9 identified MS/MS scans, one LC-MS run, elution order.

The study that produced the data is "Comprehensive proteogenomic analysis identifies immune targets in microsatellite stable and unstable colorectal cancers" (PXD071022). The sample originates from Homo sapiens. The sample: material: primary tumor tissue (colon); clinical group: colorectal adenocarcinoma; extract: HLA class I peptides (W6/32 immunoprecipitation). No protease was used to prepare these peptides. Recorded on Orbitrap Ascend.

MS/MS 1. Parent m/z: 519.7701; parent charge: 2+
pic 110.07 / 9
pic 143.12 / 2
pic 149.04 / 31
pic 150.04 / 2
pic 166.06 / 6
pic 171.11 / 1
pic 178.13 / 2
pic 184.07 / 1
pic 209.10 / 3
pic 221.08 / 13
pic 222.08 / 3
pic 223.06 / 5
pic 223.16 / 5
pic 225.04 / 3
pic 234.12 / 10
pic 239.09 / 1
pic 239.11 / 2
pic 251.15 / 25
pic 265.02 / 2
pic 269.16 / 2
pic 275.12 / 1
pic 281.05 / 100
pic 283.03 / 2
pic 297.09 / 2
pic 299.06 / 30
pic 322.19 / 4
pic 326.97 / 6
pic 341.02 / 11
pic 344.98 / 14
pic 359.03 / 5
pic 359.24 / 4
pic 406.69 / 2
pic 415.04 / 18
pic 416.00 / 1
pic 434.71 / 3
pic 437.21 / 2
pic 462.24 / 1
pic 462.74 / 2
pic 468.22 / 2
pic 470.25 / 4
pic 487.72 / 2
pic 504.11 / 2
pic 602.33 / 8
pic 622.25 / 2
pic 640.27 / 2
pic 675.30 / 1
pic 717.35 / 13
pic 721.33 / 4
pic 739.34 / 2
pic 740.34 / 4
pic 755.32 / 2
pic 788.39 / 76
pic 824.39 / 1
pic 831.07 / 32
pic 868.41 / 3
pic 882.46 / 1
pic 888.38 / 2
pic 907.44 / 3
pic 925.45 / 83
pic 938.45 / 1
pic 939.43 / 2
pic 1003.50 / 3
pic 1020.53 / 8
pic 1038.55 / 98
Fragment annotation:
110.07 imm H
223.16 a(2)
251.15 b(2)
322.19 b(3)
359.24 y(3)
437.21 b(4)
602.33 y(5)
717.35 y(6)
788.39 y(7)
907.44 b(8)
925.45 y(8)
Proposed peptide: IHADQDRAL
Reliability: 99%
Backbone bonds with an ion: 6 of 8
Residues the ladder does not order: Q5-D6, R7-A8

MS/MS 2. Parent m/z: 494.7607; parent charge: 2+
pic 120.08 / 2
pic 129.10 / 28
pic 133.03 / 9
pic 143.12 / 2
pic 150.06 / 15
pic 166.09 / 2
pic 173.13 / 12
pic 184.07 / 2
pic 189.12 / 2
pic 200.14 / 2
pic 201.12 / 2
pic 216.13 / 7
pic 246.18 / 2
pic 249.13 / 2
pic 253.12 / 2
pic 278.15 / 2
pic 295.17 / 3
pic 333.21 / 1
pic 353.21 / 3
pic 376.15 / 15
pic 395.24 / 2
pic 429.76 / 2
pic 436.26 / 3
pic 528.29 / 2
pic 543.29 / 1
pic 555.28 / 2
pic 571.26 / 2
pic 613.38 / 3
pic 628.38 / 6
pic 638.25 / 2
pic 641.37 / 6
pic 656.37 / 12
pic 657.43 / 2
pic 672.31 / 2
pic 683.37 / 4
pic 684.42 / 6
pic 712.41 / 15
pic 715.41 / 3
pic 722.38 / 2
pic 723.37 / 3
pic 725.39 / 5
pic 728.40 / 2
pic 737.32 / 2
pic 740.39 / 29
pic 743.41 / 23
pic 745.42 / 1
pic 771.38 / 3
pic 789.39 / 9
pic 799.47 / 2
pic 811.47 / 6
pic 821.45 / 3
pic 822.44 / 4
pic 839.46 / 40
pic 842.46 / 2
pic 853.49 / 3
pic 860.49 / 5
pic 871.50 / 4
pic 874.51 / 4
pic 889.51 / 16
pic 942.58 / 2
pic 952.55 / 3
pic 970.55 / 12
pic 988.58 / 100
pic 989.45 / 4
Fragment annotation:
150.06 y(1)
249.13 y(2)
436.26 b(4)-NH3
555.28 internal-PLNTE
683.37 b(6)
722.38 b(7)-H2O
723.37 b(7)-NH3
740.39 b(7)
811.47 a(8)
821.45 b(8)-H2O
822.44 b(8)-NH3
839.46 b(8)
Proposed peptide: KPLNTEGVM
Reliability: 90%
Backbone bonds with an ion: 3 of 8
Residues the ladder does not order: K1-E6

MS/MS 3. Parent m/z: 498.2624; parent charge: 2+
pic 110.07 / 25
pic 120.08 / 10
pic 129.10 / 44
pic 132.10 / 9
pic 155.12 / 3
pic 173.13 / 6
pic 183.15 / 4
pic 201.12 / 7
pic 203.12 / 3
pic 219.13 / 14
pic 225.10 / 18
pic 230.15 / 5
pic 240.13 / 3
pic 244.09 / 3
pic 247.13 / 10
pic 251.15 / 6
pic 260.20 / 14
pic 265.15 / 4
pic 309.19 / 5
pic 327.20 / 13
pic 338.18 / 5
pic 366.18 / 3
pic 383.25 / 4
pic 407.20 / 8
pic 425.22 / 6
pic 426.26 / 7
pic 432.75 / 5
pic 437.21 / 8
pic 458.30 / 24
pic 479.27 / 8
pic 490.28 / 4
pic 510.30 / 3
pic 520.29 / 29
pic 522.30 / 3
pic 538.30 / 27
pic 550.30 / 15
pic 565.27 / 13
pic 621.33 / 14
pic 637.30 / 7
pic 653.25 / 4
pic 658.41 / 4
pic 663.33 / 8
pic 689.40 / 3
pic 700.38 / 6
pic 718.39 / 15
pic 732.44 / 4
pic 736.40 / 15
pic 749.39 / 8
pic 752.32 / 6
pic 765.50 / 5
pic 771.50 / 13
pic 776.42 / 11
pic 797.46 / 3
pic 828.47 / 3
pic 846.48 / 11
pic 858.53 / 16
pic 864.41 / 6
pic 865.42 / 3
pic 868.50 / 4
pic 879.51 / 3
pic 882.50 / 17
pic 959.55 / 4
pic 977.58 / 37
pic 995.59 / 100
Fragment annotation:
110.07 imm H
132.10 y(1)
247.13 y(2)
251.15 b(2)
338.18 a(3)
366.18 b(3)
437.21 b(4)
522.30 a(5)
550.30 b(5)
621.33 b(6)
749.39 b(7)
Proposed peptide: LHDALAQDL
Reliability: 99%
Backbone bonds with an ion: 7 of 8
Residues the ladder does not order: L1-H2
Another precursor seems to contribute: HSISIPTKL [z=2] - b(2) 225.10, y(2) 260.20, b(4) 425.22, y(4) 458.30, b(5) 538.30, y(6) 658.41, b(7) 736.40, y(7) 771.50, y(8) 858.53

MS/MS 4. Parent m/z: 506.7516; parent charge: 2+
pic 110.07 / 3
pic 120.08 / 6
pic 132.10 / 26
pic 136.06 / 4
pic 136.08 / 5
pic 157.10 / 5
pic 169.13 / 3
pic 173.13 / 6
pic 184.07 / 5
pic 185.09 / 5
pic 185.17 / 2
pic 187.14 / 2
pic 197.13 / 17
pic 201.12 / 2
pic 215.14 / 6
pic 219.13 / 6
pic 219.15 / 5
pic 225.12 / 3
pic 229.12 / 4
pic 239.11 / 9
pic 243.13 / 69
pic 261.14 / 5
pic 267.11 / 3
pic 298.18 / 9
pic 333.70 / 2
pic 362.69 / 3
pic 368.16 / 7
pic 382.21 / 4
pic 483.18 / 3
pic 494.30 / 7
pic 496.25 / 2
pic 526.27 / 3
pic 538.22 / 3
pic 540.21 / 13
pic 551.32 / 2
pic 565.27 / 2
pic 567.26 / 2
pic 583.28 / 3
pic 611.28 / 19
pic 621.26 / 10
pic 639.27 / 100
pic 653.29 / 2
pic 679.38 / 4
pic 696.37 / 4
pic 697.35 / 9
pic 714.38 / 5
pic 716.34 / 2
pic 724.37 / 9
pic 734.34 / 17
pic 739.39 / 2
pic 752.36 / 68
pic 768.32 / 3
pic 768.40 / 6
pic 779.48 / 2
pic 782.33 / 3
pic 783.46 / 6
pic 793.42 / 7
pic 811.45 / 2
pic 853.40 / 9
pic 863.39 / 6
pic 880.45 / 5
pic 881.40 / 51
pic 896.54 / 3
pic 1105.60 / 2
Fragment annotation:
110.07 imm H
132.10 y(1)
157.10 internal-GV
239.11 b(2)
243.13 y(2)-H2O
261.14 y(2)
267.11 internal-HE
368.16 b(3)
483.18 b(4)
540.21 b(5)
611.28 a(6)
621.26 b(6)-H2O
639.27 b(6)
724.37 a(7)
734.34 b(7)-H2O
752.36 b(7)
853.40 a(8)
863.39 b(8)-H2O
881.40 b(8)
Proposed peptide: THEDGVLEL
Reliability: 99%
Backbone bonds with an ion: 7 of 8
Residues the ladder does not order: T1-H2
Another precursor seems to contribute: SPLPVGQNSL [z=2] - b(2) 185.09, y(2) 219.13, b(3) 298.18, b(5) 494.30, b(6) 551.32, b(7) 679.38, y(7) 714.38, b(8) 793.42, b(9) 880.45

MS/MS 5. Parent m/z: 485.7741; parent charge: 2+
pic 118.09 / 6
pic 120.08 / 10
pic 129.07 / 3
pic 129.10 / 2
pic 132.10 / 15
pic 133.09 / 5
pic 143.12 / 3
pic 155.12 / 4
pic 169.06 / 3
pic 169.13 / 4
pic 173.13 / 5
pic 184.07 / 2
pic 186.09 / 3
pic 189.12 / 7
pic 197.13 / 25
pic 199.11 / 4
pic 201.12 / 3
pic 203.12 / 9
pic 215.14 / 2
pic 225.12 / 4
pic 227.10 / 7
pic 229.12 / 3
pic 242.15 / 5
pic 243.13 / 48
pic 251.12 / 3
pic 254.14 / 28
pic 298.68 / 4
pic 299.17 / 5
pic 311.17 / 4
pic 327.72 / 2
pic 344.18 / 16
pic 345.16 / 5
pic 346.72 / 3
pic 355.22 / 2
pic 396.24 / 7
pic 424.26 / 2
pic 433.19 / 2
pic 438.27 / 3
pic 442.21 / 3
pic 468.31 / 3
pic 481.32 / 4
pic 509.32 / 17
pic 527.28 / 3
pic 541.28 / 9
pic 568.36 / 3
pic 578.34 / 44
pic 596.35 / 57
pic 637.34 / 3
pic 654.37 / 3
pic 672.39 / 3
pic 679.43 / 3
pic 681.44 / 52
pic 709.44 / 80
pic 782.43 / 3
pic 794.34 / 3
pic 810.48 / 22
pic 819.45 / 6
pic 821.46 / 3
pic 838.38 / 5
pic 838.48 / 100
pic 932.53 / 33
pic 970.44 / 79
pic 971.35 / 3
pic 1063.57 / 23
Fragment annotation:
118.09 y(1)
189.12 y(2)
203.12 a(2)
299.17 y(3)-H2O
345.16 b(3)
442.21 b(4)
541.28 b(5)
637.34 b(6)-NH3
654.37 b(6)
782.43 b(7)
Proposed peptide: VMNPVIQAV
Reliability: 90%
Backbone bonds with an ion: 6 of 8
Residues the ladder does not order: V1-N3

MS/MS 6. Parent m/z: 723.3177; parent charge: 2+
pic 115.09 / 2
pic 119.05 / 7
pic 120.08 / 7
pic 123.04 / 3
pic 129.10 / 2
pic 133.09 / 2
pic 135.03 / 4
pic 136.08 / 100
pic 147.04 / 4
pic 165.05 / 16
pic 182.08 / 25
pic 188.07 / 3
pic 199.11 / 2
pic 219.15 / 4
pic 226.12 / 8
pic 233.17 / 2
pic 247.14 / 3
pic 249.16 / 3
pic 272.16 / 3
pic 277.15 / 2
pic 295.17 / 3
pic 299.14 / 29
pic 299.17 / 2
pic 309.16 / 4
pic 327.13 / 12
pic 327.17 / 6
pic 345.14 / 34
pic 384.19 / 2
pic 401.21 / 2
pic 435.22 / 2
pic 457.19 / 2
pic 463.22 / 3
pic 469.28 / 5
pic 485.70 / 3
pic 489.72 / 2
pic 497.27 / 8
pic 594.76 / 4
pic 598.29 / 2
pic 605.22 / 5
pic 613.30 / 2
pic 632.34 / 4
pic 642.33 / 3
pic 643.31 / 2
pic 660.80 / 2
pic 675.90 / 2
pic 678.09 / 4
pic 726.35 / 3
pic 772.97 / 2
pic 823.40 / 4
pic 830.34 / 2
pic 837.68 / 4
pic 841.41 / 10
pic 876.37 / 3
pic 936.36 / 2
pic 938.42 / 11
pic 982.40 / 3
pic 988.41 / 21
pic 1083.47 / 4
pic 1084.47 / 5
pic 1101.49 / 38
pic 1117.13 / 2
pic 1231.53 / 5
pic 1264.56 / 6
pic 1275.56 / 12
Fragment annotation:
136.08 imm Y
182.08 y(1)
226.12 internal-PQ
249.16 internal-LY-CO
272.16 internal-TGL
277.15 internal-LY
299.14 a(2)
309.16 internal-PQT-H2O
327.13 b(2)
327.17 internal-PQT
345.14 y(2)
384.19 internal-PQTG
435.22 internal-TGLY
497.27 internal-PQTGL
598.29 y(5)-H2O
605.22 b(4)
823.40 y(7)-H2O
830.34 b(6)
841.41 y(7)
938.42 y(8)-H2O
988.41 b(8)
1083.47 b(9)-H2O
1084.47 b(9)-NH3
1101.49 b(9)
1264.56 b(10)
Proposed peptide: YYYDPQTGLYY
Reliability: 99%
Backbone bonds with an ion: 6 of 10
Residues the ladder does not order: Y3-D4, P5-Q6, T7-G8

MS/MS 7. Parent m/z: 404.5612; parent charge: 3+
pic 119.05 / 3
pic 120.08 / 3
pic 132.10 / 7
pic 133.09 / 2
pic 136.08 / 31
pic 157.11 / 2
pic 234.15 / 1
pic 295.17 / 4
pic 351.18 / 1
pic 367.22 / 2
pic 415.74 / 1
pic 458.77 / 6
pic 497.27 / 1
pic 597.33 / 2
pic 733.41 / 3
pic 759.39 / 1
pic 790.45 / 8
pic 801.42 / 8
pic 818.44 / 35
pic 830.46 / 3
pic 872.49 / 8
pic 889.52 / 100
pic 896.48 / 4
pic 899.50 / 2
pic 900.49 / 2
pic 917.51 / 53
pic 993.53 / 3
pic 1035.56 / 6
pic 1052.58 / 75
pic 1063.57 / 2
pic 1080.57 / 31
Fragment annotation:
120.08 imm F
132.10 y(1)
136.08 imm Y
234.15 b(4) 2+
295.17 y(2)
597.33 b(5)-NH3
790.45 a(7)
801.42 b(7)-NH3
818.44 b(7)
889.52 a(8)
899.50 b(8)-H2O
900.49 b(8)-NH3
917.51 b(8)
1052.58 a(9)
1080.57 b(9)
Proposed peptide: RPGRFFGVYL
Reliability: 90%
Backbone bonds with an ion: 4 of 9
Residues the ladder does not order: R1-R4, F5-G7

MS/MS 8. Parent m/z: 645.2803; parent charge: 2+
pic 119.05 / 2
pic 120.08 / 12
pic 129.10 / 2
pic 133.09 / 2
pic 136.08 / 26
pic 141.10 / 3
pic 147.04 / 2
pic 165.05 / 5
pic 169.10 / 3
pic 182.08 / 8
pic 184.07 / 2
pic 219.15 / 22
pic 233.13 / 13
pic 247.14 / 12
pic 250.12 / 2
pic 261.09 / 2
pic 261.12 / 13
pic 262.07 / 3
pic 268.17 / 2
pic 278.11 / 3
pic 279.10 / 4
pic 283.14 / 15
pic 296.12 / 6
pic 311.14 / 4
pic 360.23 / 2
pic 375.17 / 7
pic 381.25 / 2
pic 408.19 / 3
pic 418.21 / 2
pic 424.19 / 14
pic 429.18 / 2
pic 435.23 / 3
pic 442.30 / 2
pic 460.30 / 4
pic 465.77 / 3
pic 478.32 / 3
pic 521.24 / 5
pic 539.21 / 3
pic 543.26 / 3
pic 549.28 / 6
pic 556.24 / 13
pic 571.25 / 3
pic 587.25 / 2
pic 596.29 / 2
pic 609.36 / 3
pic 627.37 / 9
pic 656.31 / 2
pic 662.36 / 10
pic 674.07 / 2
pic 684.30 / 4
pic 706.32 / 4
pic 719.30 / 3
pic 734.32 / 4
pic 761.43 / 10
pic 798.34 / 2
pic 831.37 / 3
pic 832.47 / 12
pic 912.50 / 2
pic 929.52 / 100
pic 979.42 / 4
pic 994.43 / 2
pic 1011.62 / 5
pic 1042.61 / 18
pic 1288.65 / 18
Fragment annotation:
120.08 imm F
136.08 imm Y
182.08 y(1)
278.11 y(2)-H2O
279.10 y(2)-NH3
283.14 a(2)
296.12 y(2)
311.14 b(2)
375.17 internal-PYN
408.19 b(3)
424.19 internal-PYY
521.24 internal-PYYP
539.21 y(4)-NH3
543.26 a(4)
556.24 y(4)
571.25 b(4)
587.25 internal-YYPY
684.30 internal-PYYPY
706.32 a(5)
719.30 y(5)
734.32 b(5)
798.34 internal-PYYPYN
831.37 b(6)
979.42 y(7)
994.43 b(7)
Proposed peptide: YFPYYPYNY
Reliability: 99%
Backbone bonds with an ion: 7 of 8
Residues the ladder does not order: Y1-F2
Another precursor seems to contribute: FVLPAVLNPRY [z=2] - b(2) 247.14, b(3) 360.23, y(3) 435.23, y(4) 549.28, y(5) 662.36, y(6) 761.43, y(7) 832.47, y(8) 929.52, y(9) 1042.61

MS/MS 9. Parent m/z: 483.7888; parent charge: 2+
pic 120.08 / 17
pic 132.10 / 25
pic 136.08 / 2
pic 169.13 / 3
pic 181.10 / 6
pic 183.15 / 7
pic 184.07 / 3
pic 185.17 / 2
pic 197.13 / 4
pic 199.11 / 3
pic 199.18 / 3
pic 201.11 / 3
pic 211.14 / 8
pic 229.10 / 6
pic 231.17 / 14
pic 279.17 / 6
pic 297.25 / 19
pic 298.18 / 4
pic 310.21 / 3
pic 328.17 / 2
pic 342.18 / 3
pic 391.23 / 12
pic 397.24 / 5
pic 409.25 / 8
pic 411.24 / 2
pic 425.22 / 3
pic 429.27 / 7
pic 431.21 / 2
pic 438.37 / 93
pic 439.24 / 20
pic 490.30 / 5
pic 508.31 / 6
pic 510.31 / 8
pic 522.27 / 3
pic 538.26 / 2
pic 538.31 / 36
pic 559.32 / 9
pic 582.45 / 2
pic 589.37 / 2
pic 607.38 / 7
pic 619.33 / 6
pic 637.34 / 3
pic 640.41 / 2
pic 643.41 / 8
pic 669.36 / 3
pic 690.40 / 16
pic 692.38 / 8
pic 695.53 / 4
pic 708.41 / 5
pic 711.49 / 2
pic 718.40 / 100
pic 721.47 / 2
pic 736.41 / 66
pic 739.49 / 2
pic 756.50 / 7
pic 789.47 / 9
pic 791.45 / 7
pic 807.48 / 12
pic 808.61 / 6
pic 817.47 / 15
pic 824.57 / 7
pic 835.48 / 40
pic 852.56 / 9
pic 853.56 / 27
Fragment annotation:
132.10 y(1)
169.13 a(2)
181.10 internal-PT-H2O
183.15 internal-PL-CO
197.13 b(2)
199.11 internal-PT
201.11 internal-PM-CO
211.14 internal-PL
229.10 internal-PM
231.17 y(2)
298.18 internal-PTV
328.17 b(3)
342.18 internal-MPL
409.25 internal-PLPT
425.22 b(4)
429.27 y(4)
439.24 internal-PMPL
508.31 internal-PLPTV
510.31 a(5)
538.31 b(5)
637.34 internal-PMPLPT
708.41 a(7)
718.40 b(7)-H2O
736.41 b(7)
807.48 a(8)
817.47 b(8)-H2O
835.48 b(8)
Proposed peptide: VPMPLPTVL
Reliability: 99%
Backbone bonds with an ion: 6 of 8
Residues the ladder does not order: V1-P2, P6-T7